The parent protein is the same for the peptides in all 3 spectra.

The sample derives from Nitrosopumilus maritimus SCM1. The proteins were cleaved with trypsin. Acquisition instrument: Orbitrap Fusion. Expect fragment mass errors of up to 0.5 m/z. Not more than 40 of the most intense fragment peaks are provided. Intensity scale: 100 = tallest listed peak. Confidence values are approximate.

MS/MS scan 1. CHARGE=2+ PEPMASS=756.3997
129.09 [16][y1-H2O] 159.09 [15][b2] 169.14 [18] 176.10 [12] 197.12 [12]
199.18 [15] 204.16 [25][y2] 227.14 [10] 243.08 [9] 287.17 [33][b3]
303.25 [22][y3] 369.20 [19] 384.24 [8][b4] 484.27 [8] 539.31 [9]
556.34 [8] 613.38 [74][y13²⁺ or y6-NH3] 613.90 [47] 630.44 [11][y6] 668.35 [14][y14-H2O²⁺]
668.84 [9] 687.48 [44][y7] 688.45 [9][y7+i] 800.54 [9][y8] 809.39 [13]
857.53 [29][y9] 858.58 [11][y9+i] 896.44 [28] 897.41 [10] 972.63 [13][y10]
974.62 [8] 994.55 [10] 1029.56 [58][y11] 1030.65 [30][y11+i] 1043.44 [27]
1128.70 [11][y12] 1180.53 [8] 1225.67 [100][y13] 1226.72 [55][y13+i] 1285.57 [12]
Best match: TGQPVGDGIGPMVVGK (99%)

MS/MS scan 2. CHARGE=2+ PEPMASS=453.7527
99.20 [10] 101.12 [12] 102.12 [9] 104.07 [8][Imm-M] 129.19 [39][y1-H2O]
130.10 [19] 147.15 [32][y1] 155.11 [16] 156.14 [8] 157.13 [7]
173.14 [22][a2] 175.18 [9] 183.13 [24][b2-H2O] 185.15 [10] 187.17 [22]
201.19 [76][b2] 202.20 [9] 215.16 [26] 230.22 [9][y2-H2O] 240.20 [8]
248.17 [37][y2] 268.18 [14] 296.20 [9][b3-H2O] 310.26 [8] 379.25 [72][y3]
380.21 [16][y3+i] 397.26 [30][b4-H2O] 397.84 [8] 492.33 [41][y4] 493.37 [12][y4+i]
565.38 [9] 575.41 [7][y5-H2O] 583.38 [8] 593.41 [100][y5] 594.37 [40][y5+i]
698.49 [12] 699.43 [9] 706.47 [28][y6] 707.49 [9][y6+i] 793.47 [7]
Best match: EAITLMTK (99%)

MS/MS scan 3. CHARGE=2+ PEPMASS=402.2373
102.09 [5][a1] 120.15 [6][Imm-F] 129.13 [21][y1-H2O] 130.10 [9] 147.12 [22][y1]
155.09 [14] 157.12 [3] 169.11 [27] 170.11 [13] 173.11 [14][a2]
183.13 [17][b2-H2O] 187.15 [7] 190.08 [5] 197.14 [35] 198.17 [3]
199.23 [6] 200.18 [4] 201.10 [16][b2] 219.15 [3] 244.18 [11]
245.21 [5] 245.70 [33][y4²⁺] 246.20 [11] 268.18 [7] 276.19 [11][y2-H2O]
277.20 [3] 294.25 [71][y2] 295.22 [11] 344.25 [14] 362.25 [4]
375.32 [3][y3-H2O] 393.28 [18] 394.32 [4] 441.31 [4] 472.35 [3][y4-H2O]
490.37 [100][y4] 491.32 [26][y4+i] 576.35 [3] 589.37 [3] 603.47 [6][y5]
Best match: EAIPVFK (99%)

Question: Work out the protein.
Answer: DUF1512 domain-containing protein (Nmar_0599, A9A366).

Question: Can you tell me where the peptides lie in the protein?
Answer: EAIPVFK (190-196), TGQPVGDGIGPMVVGK (197-212), EAITLMTK (326-333).

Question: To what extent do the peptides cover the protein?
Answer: Covered: 31 of 373 residues = 8%.